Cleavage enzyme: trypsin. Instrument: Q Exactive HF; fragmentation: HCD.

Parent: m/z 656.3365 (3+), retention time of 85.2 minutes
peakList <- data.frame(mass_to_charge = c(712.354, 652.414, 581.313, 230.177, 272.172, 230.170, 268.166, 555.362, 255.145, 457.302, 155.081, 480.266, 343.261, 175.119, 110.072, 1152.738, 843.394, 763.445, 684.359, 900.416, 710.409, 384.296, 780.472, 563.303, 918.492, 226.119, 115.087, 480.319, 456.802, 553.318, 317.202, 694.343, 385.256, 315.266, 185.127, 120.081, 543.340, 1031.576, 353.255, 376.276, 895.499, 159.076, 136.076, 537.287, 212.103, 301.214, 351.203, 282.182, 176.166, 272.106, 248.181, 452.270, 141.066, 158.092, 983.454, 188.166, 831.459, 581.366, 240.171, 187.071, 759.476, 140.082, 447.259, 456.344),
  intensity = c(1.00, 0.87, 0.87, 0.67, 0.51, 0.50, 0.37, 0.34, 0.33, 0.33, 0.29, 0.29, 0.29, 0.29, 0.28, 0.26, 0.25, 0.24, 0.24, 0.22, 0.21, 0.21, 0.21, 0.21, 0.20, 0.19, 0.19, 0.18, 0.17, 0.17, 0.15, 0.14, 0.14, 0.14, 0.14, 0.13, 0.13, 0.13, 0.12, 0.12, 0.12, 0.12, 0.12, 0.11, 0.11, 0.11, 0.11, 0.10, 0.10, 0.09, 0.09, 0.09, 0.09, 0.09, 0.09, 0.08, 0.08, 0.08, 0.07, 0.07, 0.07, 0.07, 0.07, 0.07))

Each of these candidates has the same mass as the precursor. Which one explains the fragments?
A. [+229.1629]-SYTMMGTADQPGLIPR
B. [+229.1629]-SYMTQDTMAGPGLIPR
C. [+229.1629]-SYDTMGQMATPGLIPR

The answer is [+229.1629]-SYTMMGTADQPGLIPR, option A. b and y ions matched to peaks: 13 for A, 9 for B and 7 for C.

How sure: 0.99
Peak labels: immonium Y = 136.076 | internal GT-H2O = 141.066 | internal PG = 155.081 | y1-NH3 = 158.092 | internal GT = 159.076 | y1 = 175.119 | internal AD = 187.071 | internal QP = 226.119 | tag ion = 230.170 | y2-NH3 = 255.145 | internal PGL = 268.166 | y2 = 272.172 | b1 = 317.202 | y3 = 385.256 | a2 = 452.270 | b2 = 480.266 | a3 = 553.318 | y5 = 555.362 | b3-H2O = 563.303 | b3 = 581.313 | y6 = 652.414 | a4 = 684.359 | b4-H2O = 694.343 | b4 = 712.354 | y7-NH3 = 763.445 | y7 = 780.472 | b5 = 843.394 | y8 = 895.499 | b6 = 900.416 | b7-H2O = 983.454